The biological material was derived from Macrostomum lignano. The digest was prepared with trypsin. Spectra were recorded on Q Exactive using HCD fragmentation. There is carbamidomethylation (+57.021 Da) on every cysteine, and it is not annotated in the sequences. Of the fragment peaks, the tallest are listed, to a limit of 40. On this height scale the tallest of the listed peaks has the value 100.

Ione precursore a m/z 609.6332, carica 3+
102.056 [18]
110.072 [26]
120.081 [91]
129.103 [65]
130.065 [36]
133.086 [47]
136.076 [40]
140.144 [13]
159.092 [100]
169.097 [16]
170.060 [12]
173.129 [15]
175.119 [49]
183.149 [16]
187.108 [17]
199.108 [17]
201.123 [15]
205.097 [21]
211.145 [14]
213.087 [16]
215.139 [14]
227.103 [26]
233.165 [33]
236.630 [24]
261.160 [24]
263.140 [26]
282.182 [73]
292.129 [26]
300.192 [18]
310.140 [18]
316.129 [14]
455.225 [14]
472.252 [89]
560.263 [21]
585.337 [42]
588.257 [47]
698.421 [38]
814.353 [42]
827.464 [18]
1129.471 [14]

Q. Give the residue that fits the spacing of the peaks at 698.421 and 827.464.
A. The separation is 129.043, consistent with glutamate (E) at residue mass 129.043.

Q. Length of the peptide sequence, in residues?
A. Peptide length = 15 residues.

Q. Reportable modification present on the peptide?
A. Nope.

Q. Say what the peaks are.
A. y1 +R = 175.119, y4 +PAE = 472.252, y4++ = 236.630, y5 +L = 585.337, y6 +I = 698.421, y7 +E = 827.464, b5 = 588.257, b7 +PE = 814.353, b9 +WE = 1129.471, y4-NH3 = 455.225, a5 = 560.263, internal LPA = 282.182, imm. E = 102.056, imm. W = 159.092

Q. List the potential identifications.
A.
1. CRDGVPEWEILPAER: firm

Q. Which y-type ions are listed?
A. y1, y4, y5, y6 and y7.

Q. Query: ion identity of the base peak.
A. m/z 159.092: imm. W, the immonium ion of tryptophan.